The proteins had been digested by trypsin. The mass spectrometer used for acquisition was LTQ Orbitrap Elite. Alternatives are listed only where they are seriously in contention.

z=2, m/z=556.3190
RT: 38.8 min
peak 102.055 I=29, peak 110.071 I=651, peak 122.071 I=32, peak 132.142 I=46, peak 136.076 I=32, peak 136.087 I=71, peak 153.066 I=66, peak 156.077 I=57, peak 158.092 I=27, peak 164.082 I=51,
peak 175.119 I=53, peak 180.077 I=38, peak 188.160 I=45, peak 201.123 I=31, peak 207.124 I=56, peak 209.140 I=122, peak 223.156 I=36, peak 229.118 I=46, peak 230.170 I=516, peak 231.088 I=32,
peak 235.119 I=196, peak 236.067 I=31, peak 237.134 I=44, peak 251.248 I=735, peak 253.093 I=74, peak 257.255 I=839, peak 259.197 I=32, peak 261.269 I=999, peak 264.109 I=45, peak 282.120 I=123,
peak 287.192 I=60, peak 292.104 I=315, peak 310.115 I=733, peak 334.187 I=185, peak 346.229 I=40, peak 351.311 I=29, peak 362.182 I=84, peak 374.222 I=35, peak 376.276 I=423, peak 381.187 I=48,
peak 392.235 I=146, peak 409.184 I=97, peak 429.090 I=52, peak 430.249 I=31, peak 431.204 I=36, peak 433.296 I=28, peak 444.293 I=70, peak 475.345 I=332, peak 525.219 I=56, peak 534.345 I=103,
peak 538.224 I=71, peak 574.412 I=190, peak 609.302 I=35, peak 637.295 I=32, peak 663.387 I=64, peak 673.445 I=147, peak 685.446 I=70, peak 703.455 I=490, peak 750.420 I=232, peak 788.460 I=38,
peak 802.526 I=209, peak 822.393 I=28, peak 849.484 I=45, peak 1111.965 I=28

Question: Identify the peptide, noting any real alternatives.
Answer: GDHVEVVK[TMT6plex] (confidence 0.99)

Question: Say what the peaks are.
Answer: b3 = 310.115; imm(H) = 110.071; intact tag = 230.170; y4 = 703.455; y1 = 376.276; y2 = 475.345; b3-H2O = 292.104; y5 = 802.526; y3 = 574.412; a3 = 282.120; b4 = 409.184; b5 = 538.224; y4-H2O = 685.446; a4 = 381.187; a6 = 609.302; b6 = 637.295; imm(E) = 102.055

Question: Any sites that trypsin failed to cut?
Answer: No site was missed.

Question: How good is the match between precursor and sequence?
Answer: The calculated m/z equals 556.3191; accordingly, the error equals -0.1 ppm.